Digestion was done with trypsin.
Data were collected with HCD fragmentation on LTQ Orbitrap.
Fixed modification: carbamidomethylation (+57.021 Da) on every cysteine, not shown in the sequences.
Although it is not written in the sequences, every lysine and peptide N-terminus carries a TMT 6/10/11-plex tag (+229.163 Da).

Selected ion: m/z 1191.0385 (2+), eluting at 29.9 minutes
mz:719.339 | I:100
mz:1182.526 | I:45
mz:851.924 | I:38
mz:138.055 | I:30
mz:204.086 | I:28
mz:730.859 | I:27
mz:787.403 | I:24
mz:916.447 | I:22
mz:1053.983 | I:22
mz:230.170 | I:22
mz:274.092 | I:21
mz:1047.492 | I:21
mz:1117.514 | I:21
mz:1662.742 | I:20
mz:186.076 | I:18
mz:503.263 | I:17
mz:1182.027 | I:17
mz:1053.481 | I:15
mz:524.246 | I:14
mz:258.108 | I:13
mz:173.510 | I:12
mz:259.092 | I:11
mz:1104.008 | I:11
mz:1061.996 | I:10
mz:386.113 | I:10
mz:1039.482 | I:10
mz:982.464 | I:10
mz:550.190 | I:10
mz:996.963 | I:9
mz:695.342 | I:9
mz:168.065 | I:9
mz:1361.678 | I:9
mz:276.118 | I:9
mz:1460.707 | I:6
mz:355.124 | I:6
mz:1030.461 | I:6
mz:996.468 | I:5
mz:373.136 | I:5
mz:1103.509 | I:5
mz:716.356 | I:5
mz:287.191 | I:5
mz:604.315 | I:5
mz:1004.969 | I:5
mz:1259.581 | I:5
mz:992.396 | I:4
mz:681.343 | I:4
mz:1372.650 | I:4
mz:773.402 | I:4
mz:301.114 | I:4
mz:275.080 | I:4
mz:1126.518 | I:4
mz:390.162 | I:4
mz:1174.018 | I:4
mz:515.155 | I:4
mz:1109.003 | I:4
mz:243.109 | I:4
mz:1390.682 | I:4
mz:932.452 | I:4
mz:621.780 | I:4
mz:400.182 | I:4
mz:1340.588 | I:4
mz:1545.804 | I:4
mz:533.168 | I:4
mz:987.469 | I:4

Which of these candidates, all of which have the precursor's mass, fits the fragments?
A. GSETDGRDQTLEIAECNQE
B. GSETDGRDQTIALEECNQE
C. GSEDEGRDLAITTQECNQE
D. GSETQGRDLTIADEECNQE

B, which is GSETDGRDQTIALEECNQE. Series b and y, matched ions: 17 for A, 20 for B, 11 for C and 12 for D.

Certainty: 99%
Labelled peaks:
- whole tag, 230.17
- int NQ, 243.11
- y2-H2O, 258.11
- y2-NH3, 259.09
- int CN, 275.08
- y2, 276.12
- b1, 287.19
- y3-NH3, 373.14
- y3, 390.16
- b3, 503.26
- y4-NH3, 533.17
- y4, 550.19
- b4, 604.32
- b11++, 695.34
- b5, 719.34
- b12++, 730.86
- b13++, 787.40
- b14++, 851.92
- b15++, 916.45
- b7, 932.45
- b16-H2O++, 987.47
- y8, 992.40
- b16++, 996.47
- b16++ 13C, 996.96
- b8-NH3, 1030.46
- b8, 1047.49
- b17++, 1053.48
- b17++ 13C, 1053.98
- b18-NH3++, 1109.00
- b18++, 1117.51
- parent-H2O++, 1182.03
- parent-NH3++, 1182.53
- b10-NH3, 1259.58
- b11-NH3, 1372.65
- b12, 1460.71
- y14, 1662.74